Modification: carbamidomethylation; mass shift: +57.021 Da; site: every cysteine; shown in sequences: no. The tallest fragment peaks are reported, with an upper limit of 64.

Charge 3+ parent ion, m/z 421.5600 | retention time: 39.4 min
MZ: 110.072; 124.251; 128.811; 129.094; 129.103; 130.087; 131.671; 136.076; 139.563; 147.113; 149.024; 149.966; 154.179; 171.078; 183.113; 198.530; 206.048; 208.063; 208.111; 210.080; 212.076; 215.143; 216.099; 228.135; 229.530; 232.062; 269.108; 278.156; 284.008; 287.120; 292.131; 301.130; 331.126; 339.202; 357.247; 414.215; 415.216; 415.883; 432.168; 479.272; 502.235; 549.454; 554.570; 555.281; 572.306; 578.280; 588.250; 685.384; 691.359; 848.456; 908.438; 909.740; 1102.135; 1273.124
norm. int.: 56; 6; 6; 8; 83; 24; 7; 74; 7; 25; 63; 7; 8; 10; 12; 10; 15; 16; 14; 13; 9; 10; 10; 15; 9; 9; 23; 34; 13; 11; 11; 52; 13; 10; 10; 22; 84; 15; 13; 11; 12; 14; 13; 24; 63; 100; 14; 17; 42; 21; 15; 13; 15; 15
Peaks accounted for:
  147.113 y1
  278.156 y2
  415.216 y3
  208.111 y3²⁺
  578.280 y4
  691.359 y5
  572.306 b5
  685.384 b6
  848.456 b7
  129.103 y1-H2O
  130.087 y1-NH3
  502.235 y8-H2O²⁺
  339.202 b3-NH3
  555.281 b5-NH3
  415.883 precursor-NH3³⁺
  216.099 int(NT)
  228.135 int(LN)
  269.108 int(HM)
  301.130 int(YH)
  331.126 int(NTD)
  414.215 int(LYH)
  110.072 immonium H
  136.076 immonium Y
Proposed peptide: KLNTDLYHMK [99%]
Monoisotopic mass: 1261.6489 Da; Precursor mass error: +7.3 ppm; Intensity explained: 68%; Backbone bonds with an ion: 5 of 9; Precursor neutral mass: 1261.658 Da; Order not fixed by the main ion series: K1-D5

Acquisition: Derived from Homo sapiens. Proteins were cut into peptides with trypsin. Ion dissociation was performed by HCD.